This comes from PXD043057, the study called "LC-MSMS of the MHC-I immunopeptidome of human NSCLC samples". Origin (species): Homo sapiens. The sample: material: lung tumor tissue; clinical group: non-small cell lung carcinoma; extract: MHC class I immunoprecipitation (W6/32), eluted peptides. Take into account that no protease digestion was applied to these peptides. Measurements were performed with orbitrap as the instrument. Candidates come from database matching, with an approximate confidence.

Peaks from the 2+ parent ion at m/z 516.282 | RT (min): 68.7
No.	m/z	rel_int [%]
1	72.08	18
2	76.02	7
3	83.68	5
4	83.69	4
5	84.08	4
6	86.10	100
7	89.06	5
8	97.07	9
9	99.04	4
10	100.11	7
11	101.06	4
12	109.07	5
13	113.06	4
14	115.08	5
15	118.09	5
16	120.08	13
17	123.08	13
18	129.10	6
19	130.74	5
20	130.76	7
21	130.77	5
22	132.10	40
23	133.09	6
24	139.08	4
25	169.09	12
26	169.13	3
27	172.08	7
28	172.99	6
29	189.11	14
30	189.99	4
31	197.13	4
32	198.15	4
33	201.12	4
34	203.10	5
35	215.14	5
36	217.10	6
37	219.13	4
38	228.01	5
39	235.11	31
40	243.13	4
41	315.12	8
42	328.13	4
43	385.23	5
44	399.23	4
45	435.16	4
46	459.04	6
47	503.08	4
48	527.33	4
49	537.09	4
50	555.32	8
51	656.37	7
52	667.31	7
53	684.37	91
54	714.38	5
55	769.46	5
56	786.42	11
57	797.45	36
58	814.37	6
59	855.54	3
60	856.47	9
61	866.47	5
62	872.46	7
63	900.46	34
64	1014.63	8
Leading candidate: LERGVEICI
Confidence: high, 99%
Mods: none
Formula: C44H78N12O14S
Monoisotopic mass: 1030.5481 Da
Intensity explained: 58%
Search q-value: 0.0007
Neutral mass: 1030.549 Da
Residues whose order the peaks leave open: L1-E2, G4-V5
Matched peaks: imm. L/I (86.10), b6 (684.37), y1 (132.10), b7 (797.45), b8 (900.46), y2 (235.11), imm. V (72.08), b5 (555.32), a6 (656.37), a8 (872.46), y2-H2O (217.10), a2 (215.14), a7 (769.46), b3 (399.23), b2 (243.13), a5 (527.33)